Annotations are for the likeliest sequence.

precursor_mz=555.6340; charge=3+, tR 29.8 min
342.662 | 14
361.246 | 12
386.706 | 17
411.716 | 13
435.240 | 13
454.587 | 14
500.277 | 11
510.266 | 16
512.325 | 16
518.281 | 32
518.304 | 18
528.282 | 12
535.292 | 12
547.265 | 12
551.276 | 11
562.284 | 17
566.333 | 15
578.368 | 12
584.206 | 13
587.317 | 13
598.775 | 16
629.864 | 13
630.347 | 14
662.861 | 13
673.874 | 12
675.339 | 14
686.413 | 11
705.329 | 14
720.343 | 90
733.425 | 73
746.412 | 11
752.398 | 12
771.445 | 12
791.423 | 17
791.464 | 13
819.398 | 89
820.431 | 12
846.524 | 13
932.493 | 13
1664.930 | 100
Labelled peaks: 500.277 is y4-H2O, 510.266 is b9^2+, 518.281 is y4, 720.343 is b6, 733.425 is y6, 819.398 is b7, 932.493 is b8
Top candidate: GFRTEEVLSKEELK, probability 90%
Elemental formula: C73H121N19O25
Matched intensity: 38%
Bonds covered: 5 of 13
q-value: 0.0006
Protein's organism: Arabidopsis thaliana
Order taken from the database: G1-E6, E11-K14

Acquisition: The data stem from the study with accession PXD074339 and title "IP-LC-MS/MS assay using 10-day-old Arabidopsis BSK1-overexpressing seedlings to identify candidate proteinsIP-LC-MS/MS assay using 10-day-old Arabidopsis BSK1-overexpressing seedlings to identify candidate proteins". Species of origin: Arabidopsis thaliana. Sample details: material: seedlings; time: 10 days; extract: anti-GFP immunoprecipitation. The enzyme used for digestion was trypsin. The instrument in this experiment was timsTOF Pro; ions were fragmented by CID.